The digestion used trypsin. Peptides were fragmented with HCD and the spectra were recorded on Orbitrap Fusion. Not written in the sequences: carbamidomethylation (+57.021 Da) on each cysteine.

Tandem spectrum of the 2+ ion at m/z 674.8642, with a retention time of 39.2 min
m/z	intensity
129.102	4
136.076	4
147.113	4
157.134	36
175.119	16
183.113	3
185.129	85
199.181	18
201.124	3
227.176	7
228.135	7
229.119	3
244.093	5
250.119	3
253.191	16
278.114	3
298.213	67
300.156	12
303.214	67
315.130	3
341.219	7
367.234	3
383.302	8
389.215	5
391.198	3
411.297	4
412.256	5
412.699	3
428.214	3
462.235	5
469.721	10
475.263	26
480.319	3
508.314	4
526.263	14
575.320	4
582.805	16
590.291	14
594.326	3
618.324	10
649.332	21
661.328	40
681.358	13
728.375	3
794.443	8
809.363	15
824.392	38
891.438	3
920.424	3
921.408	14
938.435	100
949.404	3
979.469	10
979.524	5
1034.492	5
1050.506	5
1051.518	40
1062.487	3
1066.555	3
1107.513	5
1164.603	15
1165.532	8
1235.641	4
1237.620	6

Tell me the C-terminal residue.
Arginine [R].

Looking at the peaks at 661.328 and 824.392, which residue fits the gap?
A gap of 163.064 fits tyrosine (Y), residue mass 163.063.

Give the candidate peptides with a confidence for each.
IALINYADGDKR (confident)

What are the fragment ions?
175.119 is y1, 303.214 is y2, 475.263 is y4, 590.291 is y5, 661.328 is y6, 824.392 is y7, 412.699 is y7²⁺, 938.435 is y8, 469.721 is y8²⁺, 1051.518 is y9, 526.263 is y9²⁺, 1164.603 is y10, 582.805 is y10²⁺, 1235.641 is y11, 618.324 is y11²⁺, 185.129 is b2, 298.213 is b3, 411.297 is b4, 920.424 is y8-H2O, 921.408 is y8-NH3, 1034.492 is y9-NH3, 508.314 is b5-NH3, 157.134 is a2, 383.302 is a4, 199.181 is int(LI-CO), 227.176 is int(LI), 244.093 is int(ADG), 250.119 is int(NY-CO), 278.114 is int(NY), 341.219 is int(LIN), 391.198 is int(INY), 412.256 is int(ALIN), 462.235 is int(INYA), 136.076 is Y immonium
Apparently also in the isolation window: IGGGSGQISGGFSVK (2+, m/z 675.85): 147.113 is y1, 228.135 is b3, 594.326 is y6, 681.358 is y7, 794.443 is y8, 979.524 is y10, 1066.555 is y11, 1237.620 is y14